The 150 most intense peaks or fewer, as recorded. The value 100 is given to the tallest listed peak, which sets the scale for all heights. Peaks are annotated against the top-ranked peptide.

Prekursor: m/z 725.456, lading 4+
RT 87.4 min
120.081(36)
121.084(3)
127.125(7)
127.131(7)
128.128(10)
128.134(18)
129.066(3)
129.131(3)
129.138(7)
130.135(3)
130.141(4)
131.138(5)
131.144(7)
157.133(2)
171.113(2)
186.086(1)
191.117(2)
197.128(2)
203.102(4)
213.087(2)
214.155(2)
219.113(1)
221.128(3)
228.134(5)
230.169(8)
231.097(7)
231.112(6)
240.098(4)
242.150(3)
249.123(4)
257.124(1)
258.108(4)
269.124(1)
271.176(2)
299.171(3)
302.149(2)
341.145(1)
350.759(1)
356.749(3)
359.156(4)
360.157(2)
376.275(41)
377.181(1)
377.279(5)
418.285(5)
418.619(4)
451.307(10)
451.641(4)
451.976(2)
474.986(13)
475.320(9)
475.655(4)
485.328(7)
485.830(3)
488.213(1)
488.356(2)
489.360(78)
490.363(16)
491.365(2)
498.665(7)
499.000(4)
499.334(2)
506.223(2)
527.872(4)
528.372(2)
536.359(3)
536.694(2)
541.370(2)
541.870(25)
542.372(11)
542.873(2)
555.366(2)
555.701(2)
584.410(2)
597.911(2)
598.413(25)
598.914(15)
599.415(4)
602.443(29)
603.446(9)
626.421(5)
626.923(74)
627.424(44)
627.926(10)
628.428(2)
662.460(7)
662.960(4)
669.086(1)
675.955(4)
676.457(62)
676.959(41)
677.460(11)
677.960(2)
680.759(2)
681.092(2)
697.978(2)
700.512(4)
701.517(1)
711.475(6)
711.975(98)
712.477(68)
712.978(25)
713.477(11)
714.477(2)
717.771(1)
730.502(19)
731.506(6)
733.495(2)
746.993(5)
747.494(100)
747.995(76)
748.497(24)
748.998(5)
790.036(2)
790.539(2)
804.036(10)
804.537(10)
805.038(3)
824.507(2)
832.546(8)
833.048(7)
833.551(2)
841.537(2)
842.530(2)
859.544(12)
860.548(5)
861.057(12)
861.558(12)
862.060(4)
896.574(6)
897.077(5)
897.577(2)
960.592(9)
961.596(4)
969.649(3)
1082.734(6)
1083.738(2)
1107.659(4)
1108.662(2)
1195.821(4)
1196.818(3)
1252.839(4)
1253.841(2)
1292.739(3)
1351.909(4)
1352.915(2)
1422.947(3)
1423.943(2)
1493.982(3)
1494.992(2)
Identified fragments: y1 376.275; y2 489.360; y3 602.443; y4 730.502; y5 859.544; y6 960.592; y7 1107.659; y10 1292.739; b2 700.512; b2^2 350.759; b5 969.649; b5^2 485.328; b6 1082.734; b6^2 541.870; b7 1195.821; b7^2 598.413; b8 1252.839; b8^2 626.923; b9 1351.909; b9^2 676.457; b10 1422.947; b10^2 711.975; b11 1493.982; b11^2 747.494; b12^2 804.036; b13^2 832.546; b14^2 861.057; b15^2 896.574; y5-18 841.537; int GA 129.066; int IG 171.113; int GGA 186.086; int AF-28 191.117; int TE-28 203.102; int TE-18 213.087; int QI-28 214.155; int AF 219.113; int FT-28 221.128; int GVA 228.134; int TE 231.097; int FT-18 231.112; int EQ-18 240.098; int QI 242.150; int FT 249.123; int EQ 258.108; int GVAA 299.171; int TEQ-18 341.145; int TEQ 359.156; int GAFT 377.181; int FTEQ 506.223; immonium F 120.081; tag ion 230.169; tag reporter 127.125; tag reporter 127.131; tag reporter 128.128; tag reporter 128.134; tag reporter 129.131; tag reporter 129.138; tag reporter 130.135; tag reporter 130.141; tag reporter 131.138; tag reporter 131.144; immonium F M+1 121.084; int TEQ M+1 360.157; y1 M+1 377.279; b5^2 M+1 485.830; y2 M+1 490.363; y2 M+2 491.365; b6^2 M+1 542.372; b6^2 M+2 542.873; b7^2 M+1 598.914; b7^2 M+2 599.415; y3 M+1 603.446; b8^2 M+1 627.424; b8^2 M+2 627.926; b8^2 M+3 628.428; b9^2 M+1 676.959; b9^2 M+2 677.460; b9^2 M+3 677.960; b2 M+1 701.517; b10^2 M+1 712.477; b10^2 M+2 712.978; b10^2 M+3 713.477; y4 M+1 731.506; b11^2 M+1 747.995; b11^2 M+2 748.497; b11^2 M+3 748.998; b12^2 M+1 804.537; b12^2 M+2 805.038; b13^2 M+1 833.048; b13^2 M+2 833.551; y5 M+1 860.548; b14^2 M+1 861.558; b14^2 M+2 862.060; b15^2 M+1 897.077; b15^2 M+2 897.577; y6 M+1 961.596; b6 M+1 1083.738; y7 M+1 1108.662; b7 M+1 1196.818; b8 M+1 1253.841; b9 M+1 1352.915; b10 M+1 1423.943; b11 M+1 1494.992
Best match: [+229.1629]-IK[+229.1629]PTALIGVAAIGGAFTEQILK[+229.1629]
Certainty: firm, 99%
Mods: a TMT 6/10/11-plex tag on the N-terminus, a TMT 6/10/11-plex tag on K2 and a TMT 6/10/11-plex tag on K22; Molecular formula: C127[13C]12H235N28[15N]3O34; Matched intensity: 90%; Bond coverage: 18 of 21; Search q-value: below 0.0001; Source protein: NADP-dependent malic enzyme (Me1, P06801); Organism: Mus musculus; Order taken from the database: I1-K2, P3-A5

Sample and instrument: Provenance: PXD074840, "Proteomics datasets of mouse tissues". The sample analysed here came from Mus musculus. Experimental condition: strain: C57BL/6N; sex: male and female mixed in TMT set. Cleavage enzyme: trypsin. Instrument: Orbitrap Exploris 240; fragmentation: HCD.